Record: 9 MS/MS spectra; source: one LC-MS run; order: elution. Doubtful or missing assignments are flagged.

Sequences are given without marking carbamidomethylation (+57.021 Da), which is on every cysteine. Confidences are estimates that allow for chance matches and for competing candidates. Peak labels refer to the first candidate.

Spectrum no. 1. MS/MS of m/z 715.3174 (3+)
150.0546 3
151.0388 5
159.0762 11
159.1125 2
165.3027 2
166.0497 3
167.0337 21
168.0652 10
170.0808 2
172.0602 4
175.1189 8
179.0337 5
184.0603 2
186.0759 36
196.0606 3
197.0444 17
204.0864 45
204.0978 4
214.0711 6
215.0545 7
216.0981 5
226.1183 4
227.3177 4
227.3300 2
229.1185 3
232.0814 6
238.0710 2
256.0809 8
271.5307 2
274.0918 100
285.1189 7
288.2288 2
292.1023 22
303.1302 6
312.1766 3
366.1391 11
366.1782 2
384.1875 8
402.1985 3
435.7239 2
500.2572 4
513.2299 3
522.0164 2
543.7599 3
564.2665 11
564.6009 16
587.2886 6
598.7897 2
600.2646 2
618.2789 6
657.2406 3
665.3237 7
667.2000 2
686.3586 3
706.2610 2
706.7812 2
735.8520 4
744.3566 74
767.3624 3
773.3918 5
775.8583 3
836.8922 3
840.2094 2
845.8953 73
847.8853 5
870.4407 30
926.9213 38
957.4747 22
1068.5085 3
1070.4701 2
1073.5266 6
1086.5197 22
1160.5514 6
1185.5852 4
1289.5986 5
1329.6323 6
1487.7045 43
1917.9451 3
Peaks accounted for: NeuAc-H2O = 274.0918, Y0^2 = 744.3566, Y1^2 = 845.8953, HexNAc = 204.0864, Y0 = 1487.7045, HexNAc-H2O = 186.0759, y8 = 870.4407, NeuAc = 292.1023, y10 = 1086.5197, y9 = 957.4747, Y1^3 isotope = 564.6009, b2 = 159.0762, HexHexNAc = 366.1391, Y1^3 = 564.2665, HexNAc-2H2O = 168.0652, b5-H2O = 384.1875, y1 = 175.1189, b4-H2O = 285.1189, y13^2 = 665.3237, y5 = 587.2886, b7 = 618.2789, b4 = 303.1302, y13 = 1329.6323, b3 = 216.0981, y7 = 773.3918, y11 = 1185.5852, y4 = 500.2572, y6 = 686.3586, HexHexNAcNeuAc = 657.2406, y10-H2O = 1068.5085, b5 = 402.1985, y10^2 = 543.7599, y2 = 312.1766, b6-H2O = 513.2299, internal-VE = 229.1185, y8^2 = 435.7239, b7-H2O = 600.2646
Best hit: SAGSVESPSVSSTHR plus O-linked sugar of composition HexNAc1Hex1NeuAc1 (+656.228 Da), site not determined (90%)

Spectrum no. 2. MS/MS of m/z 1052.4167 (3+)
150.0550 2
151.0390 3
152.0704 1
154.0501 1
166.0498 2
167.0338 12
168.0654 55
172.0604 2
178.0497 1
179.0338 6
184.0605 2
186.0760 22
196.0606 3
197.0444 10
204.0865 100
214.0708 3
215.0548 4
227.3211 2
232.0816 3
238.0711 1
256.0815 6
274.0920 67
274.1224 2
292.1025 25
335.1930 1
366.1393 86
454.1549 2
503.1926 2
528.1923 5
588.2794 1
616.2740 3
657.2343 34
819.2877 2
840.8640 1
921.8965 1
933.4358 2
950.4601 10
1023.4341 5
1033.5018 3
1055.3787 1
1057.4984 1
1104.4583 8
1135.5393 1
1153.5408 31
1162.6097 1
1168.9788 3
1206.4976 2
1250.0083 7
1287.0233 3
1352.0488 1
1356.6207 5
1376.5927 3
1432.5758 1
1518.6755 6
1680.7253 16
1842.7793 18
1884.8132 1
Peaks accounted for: HexNAc = 204.0865, HexHexNAc = 366.1393, NeuAc-H2O = 274.0920, HexNAc-2H2O = 168.0654, HexHexNAcNeuAc = 657.2343, Y1 = 1153.5408, NeuAc = 292.1025, HexNAc-H2O = 186.0760, Y5 = 1842.7793, Y4 = 1680.7253, Y0 = 950.4601, Y3 = 1518.6755, Y2 = 1356.6207, Hex2HexNAc = 528.1923, b5 = 616.2740, b4 = 503.1926, b2 = 274.1224, Y5^2 = 921.8965, a5 = 588.2794, Y4^2 = 840.8640, y3 = 335.1930
Best hit: LCDN[Glycan:HexNAc4Hex5NeuAc2]LSTK (90%)
Calculated mass: 3154.2263 Da | Bond coverage: 3 of 7 | Order not shown by the fragments: L1-C2, D3-N4, S6-K8

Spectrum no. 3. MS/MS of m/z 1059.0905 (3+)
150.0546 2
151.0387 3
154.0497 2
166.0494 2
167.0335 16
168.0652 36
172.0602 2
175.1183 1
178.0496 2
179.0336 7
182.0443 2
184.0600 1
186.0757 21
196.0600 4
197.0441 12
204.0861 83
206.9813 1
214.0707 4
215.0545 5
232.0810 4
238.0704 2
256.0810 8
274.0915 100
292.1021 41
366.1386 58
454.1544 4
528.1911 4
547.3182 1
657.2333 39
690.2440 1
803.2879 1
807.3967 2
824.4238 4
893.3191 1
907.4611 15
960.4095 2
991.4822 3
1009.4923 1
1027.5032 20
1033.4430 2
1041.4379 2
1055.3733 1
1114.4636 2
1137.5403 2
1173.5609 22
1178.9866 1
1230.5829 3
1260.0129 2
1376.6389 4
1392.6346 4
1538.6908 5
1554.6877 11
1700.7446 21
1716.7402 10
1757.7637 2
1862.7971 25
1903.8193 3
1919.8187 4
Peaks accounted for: NeuAc-H2O = 274.0915, HexNAc = 204.0861, HexHexNAc = 366.1386, NeuAc = 292.1021, HexHexNAcNeuAc = 657.2333, HexNAc-2H2O = 168.0652, Y1+Fuc = 1173.5609, HexNAc-H2O = 186.0757, Y1 = 1027.5032, Y4 = 1554.6877, Y5 = 1716.7402, Hex2HexNAc = 528.1911, Y3 = 1392.6346, Y0 = 824.4238, Y2+Fuc = 1376.6389, Y2 = 1230.5829, y5 = 547.3182, y1 = 175.1183
Best hit: N[Glycan:HexNAc4Hex5Fuc1NeuAc2]YTLTGR (90%)
Calculated mass: 3174.2492 Da | Bond coverage: 2 of 6 | Order not shown by the fragments: N1-Y2, T3-G6

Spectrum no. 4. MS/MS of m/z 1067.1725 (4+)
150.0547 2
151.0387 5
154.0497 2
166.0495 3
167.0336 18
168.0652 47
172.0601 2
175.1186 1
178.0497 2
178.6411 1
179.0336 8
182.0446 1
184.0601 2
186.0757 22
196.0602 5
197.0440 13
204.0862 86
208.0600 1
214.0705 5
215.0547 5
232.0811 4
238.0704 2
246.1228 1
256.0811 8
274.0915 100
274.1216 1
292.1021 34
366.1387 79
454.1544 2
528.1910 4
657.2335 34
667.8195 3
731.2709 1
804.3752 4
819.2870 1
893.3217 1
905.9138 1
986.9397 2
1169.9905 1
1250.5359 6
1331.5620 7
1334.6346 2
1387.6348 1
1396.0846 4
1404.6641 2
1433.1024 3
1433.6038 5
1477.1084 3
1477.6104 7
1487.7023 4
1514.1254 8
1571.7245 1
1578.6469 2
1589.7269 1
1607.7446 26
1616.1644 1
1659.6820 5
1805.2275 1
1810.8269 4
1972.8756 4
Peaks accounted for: none
Best hit: not identified

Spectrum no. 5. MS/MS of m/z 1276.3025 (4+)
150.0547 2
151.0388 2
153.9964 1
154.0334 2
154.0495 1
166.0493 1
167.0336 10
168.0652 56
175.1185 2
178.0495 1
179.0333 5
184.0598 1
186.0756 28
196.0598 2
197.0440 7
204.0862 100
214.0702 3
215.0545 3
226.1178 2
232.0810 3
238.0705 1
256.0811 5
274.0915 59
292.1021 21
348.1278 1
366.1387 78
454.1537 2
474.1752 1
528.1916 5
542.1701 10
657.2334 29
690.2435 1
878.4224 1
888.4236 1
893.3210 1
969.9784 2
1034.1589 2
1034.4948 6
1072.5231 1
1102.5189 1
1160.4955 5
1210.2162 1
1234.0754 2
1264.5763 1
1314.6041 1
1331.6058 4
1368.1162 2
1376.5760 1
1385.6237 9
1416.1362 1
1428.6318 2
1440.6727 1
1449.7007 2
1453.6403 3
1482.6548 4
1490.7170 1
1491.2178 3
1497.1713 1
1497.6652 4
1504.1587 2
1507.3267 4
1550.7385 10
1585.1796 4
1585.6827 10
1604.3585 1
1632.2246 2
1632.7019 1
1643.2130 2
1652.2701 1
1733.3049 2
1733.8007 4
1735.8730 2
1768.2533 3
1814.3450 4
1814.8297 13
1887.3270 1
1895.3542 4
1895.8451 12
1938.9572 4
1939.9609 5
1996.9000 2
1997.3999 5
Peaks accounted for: none
Best hit: no confident match

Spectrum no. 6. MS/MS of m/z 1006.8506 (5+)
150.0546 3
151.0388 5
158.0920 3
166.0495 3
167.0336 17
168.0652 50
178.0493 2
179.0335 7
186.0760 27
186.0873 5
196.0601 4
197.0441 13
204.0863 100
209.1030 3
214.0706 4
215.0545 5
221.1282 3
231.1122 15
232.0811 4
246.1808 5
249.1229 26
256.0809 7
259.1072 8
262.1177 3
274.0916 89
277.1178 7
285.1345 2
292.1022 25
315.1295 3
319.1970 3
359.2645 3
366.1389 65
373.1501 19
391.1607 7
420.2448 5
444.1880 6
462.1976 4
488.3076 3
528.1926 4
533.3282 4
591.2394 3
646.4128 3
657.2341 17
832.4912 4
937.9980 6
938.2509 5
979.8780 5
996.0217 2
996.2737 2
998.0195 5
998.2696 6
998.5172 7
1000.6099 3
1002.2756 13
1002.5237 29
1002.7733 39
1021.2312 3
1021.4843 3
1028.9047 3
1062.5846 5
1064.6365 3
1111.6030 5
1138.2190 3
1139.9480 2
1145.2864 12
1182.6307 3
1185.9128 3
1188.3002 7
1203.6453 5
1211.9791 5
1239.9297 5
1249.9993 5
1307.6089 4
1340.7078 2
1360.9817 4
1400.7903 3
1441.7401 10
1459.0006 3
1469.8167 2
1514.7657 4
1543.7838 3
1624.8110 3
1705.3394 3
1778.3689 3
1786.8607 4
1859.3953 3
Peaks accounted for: HexNAc = 204.0863, NeuAc-H2O = 274.0916, HexHexNAc = 366.1389, HexNAc-2H2O = 168.0652, HexNAc-H2O = 186.0760, NeuAc = 292.1022, HexHexNAcNeuAc = 657.2341, Y1^2 = 1441.7401, internal-EQW = 444.1880, y4 = 420.2448, y10 = 1203.6453, y5 = 533.3282, y7 = 832.4912, Y1+Fuc^2 = 1514.7657, Hex2HexNAc = 528.1926, y6 = 646.4128, Y4^2 = 1705.3394, b9 = 1021.4843, y3 = 319.1970
Best hit: MVSHHN[Glycan:HexNAc4Hex5Fuc1NeuAc2]LTTGATLINEQWLLTTAK (90%)
Calculated mass: 5029.2154 Da | Bond coverage: 7 of 23 | Order not shown by the fragments: M1-T9, G10-I14, N15-Q17, T22-K24

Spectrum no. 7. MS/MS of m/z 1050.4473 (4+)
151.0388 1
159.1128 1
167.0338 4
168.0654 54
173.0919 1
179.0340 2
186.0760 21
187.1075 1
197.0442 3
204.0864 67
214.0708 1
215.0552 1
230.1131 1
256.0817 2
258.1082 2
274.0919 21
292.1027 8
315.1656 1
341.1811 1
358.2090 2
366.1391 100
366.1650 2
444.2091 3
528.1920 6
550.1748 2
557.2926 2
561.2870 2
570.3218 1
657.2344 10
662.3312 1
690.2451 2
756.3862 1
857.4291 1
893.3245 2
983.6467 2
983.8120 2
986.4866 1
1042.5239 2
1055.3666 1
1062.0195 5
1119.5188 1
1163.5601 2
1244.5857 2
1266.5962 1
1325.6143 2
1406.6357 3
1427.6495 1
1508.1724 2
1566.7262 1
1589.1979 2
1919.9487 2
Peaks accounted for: HexHexNAc = 366.1391, HexNAc = 204.0864, HexNAc-2H2O = 168.0654, NeuAc-H2O = 274.0919, HexNAc-H2O = 186.0760, HexHexNAcNeuAc = 657.2344, NeuAc = 292.1027, Hex2HexNAc = 528.1920, Y1^2 = 1062.0195, b4 = 444.2091, Y5^2 = 1406.6357, Y0 = 1919.9487, Y4^2 = 1325.6143, y3 = 358.2090, Y2^2 = 1163.5601, internal-QE = 258.1082, Y3^2 = 1244.5857, b5 = 557.2926, internal-AT = 173.0919, b3 = 315.1656, b9-H2O = 986.4866, b2 = 187.1075, b7 = 756.3862, y3-NH3 = 341.1811, a2 = 159.1128, b8 = 857.4291, internal-QE-CO = 230.1131
Best hit: SVQEIQATFFYFTPN[Glycan:HexNAc5Hex6NeuAc1]K (90%)
Calculated mass: 4197.7557 Da | Bond coverage: 7 of 15 | Order not shown by the fragments: S1-V2, Q6-A7, F9-T13, P14-K16

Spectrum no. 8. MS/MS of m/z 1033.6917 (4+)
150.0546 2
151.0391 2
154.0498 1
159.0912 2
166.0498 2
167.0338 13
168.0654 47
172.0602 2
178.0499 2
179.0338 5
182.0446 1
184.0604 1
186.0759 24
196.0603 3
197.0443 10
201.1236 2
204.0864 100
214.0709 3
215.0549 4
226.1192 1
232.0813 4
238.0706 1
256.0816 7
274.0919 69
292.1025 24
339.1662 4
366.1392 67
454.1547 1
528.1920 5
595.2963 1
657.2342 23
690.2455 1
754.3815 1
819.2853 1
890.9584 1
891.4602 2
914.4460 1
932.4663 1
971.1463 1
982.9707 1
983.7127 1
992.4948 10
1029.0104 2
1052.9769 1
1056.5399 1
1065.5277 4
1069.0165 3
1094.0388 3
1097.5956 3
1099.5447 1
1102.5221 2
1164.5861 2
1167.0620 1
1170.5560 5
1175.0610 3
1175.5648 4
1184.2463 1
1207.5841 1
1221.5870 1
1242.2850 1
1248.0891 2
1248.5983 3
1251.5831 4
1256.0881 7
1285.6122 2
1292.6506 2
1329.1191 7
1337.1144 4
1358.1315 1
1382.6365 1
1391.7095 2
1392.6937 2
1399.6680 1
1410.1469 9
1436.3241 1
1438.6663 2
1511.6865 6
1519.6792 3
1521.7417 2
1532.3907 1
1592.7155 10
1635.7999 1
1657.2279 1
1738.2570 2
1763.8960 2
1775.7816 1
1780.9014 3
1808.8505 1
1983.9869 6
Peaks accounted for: HexNAc = 204.0864, NeuAc-H2O = 274.0919, HexHexNAc = 366.1392, HexNAc-2H2O = 168.0654, HexNAc-H2O = 186.0759, NeuAc = 292.1025, HexHexNAcNeuAc = 657.2342, Y1^2 = 992.4948, Y4^2 = 1256.0881, Y1 = 1983.9869, Hex2HexNAc = 528.1920, Y5^2 = 1337.1144, Y3^2 isotope = 1175.5648, b3-H2O = 339.1662, Y1+Fuc^2 = 1065.5277, Y0 = 1780.9014, Y2^2 = 1094.0388, Y3^2 = 1175.0610, b12 = 1391.7095, a2 = 201.1236, b11 = 1292.6506, Y0^2 isotope = 891.4602, b10 = 1164.5861, Y2+Fuc^2 = 1167.0620, y6 = 754.3815, y10-NH3 = 1207.5841, Y0^2 = 890.9584, b8 = 914.4460
Best hit: DLQSLEDILHQVEN[Glycan:HexNAc4Hex5Fuc1NeuAc2]K (90%)
Calculated mass: 4130.7306 Da | Bond coverage: 5 of 14 | Order not shown by the fragments: D1-I8, E13-K15

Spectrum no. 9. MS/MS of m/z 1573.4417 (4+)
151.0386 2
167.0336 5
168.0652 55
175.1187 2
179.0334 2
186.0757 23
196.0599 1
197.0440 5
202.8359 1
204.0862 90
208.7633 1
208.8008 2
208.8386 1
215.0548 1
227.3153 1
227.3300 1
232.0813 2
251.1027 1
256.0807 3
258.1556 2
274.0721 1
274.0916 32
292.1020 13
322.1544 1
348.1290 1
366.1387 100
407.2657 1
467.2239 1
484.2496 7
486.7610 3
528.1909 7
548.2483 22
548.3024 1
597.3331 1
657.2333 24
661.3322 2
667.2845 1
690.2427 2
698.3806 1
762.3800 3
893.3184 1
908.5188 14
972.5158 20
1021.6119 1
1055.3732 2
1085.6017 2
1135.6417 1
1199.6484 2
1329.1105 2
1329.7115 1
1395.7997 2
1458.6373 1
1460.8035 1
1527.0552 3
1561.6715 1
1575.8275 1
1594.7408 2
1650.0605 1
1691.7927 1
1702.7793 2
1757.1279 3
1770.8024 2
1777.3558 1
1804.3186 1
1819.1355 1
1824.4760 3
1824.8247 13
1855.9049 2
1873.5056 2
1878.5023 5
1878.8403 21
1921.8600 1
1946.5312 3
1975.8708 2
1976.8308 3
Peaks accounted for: HexHexNAc = 366.1387, HexNAc = 204.0862, HexNAc-2H2O = 168.0652, NeuAc-H2O = 274.0916, HexHexNAcNeuAc = 657.2333, HexNAc-H2O = 186.0757, y4 = 548.2483, y8 = 972.5158, y8-CH4SO = 908.5188, NeuAc = 292.1020, Hex2HexNAc = 528.1909, y4-CH4SO = 484.2496, Y1^3 = 1527.0552, y8^2 = 486.7610, y6 = 762.3800, y1 = 175.1187, y10 = 1199.6484, y5 = 661.3322, y2-CH4SO = 258.1556, y12-CH4SO = 1395.7997, Y2^3 = 1594.7408, b31^2 = 1702.7793, y9 = 1085.6017, y10-CH4SO = 1135.6417, b5 = 667.2845, y2 = 322.1544, y5-CH4SO = 597.3331, y6-CH4SO = 698.3806
Best hit: YNQN[Glycan:HexNAc4Hex5NeuAc1]FSAGNNENIMEAHVGINGEANLDFLNIPLTIPEM[Oxidation]R isolated at M+1 (90%)
Calculated mass: 6288.7408 Da | Bond coverage: 9 of 38 | Order not shown by the fragments: Y1-F5, S6-L29, P32-L33, P36-E37

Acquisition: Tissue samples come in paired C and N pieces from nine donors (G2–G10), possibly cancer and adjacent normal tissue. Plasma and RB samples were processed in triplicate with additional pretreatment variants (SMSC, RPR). Experimental condition: material: plasma. The proteins underwent trypsin digestion. MS/MS fragmentation: HCD.